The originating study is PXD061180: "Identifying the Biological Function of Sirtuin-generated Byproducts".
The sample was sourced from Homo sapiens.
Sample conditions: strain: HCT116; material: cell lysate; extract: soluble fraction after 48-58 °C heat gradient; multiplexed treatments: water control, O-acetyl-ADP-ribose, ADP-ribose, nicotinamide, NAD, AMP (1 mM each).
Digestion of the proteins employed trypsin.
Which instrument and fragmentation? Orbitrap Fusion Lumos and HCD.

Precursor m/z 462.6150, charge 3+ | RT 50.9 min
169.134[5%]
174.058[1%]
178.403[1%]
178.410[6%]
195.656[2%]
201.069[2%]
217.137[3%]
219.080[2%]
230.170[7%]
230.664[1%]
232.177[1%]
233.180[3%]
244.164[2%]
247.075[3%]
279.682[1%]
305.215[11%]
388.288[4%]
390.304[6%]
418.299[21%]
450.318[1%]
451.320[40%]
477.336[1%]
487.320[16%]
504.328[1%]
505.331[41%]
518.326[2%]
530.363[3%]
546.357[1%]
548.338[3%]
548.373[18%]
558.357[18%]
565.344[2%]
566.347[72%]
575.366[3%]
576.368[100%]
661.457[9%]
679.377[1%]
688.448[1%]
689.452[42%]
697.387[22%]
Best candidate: [TMTpro]-ISALMDK[TMTpro]
Certainty: 99%
Modifications: a TMTpro tag on the N-terminus and a TMTpro tag on K7; Molecular formula: C49[13C]14H110N10[15N]4O17S; Matched intensity: 89%; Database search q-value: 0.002; Neutral mass: 1384.823 Da; Order not fixed by the main ion series: none
Fragment annotation:
169.134[5%] = unknown
174.058[1%] = unknown
178.403[1%] = unknown
178.410[6%] = unknown
195.656[2%] = unknown
201.069[2%] = unknown
217.137[3%] = unknown
219.080[2%] = int MD-28
230.170[7%] = unknown
230.664[1%] = unknown
232.177[1%] = unknown
233.180[3%] = unknown
244.164[2%] = unknown
247.075[3%] = int MD
279.682[1%] = unknown
305.215[11%] = cleaved tag
388.288[4%] = unknown
390.304[6%] = a(1)
418.299[21%] = b(1)
450.318[1%] = unknown
451.320[40%] = y(1)
477.336[1%] = a(2)
487.320[16%] = b(2)-18
504.328[1%] = unknown
505.331[41%] = b(2)
518.326[2%] = unknown
530.363[3%] = unknown
546.357[1%] = unknown
548.338[3%] = y(2)-18
548.373[18%] = a(3)
558.357[18%] = b(3)-18
565.344[2%] = unknown
566.347[72%] = y(2)
575.366[3%] = unknown
576.368[100%] = b(3)
661.457[9%] = a(4)
679.377[1%] = y(3)-18
688.448[1%] = unknown
689.452[42%] = b(4)
697.387[22%] = y(3)